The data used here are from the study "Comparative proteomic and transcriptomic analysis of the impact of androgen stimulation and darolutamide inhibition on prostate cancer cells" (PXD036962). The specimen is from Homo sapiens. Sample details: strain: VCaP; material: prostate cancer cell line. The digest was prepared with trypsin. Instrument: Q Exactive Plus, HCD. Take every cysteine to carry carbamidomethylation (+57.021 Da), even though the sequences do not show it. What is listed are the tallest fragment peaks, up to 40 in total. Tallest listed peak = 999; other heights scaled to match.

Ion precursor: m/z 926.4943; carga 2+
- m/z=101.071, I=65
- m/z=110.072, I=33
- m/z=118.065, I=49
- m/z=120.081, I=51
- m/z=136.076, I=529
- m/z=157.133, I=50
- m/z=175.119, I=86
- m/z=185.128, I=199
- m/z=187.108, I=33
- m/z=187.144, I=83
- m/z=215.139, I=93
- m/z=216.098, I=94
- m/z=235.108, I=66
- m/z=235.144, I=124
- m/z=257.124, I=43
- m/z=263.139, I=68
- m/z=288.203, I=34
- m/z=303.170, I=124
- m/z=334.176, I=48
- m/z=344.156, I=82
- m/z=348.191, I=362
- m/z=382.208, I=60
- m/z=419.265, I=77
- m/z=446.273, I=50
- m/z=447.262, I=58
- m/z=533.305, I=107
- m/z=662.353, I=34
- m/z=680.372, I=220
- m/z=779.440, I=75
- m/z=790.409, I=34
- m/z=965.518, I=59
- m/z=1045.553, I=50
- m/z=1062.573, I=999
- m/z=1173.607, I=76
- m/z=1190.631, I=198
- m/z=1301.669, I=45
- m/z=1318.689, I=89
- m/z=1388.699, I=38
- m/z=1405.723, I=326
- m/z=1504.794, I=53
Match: IAYVSQQPWVFSGTLR
ID confidence: 99%
Alternative assignments: none in contention
Protein: ATP-binding cassette sub-family C member 4 (ABCC4, O15439)
Position in protein: 475-490
Taxon: Homo sapiens
Measured neutral mass: 1850.974 Da
Residues whose order the peaks leave open: I1-A2, G13-T14
Peak labels: 101.07 imm Q, 120.08 imm F, 136.08 imm Y, 157.13 a2, 175.12 y1, 185.13 b2, 187.11 internal VS, 187.14 internal TL-CO, 215.14 internal TL, 216.10 internal SQ, 235.11 internal AY, 235.14 internal YV-CO, 257.12 internal QQ, 263.14 internal YV, 288.20 y2, 334.18 internal AYV, 344.16 internal SQQ, 348.19 b3, 419.27 a4, 446.27 y4, 447.26 b4, 533.31 y5, 662.35 b6, 680.37 y6, 779.44 y7, 790.41 b7, 965.52 y8, 1045.55 y9-NH3, 1062.57 y9, 1173.61 y10-NH3, 1190.63 y10, 1301.67 b11-H2O, 1318.69 y11, 1388.70 b12-H2O, 1405.72 y12, 1504.79 y13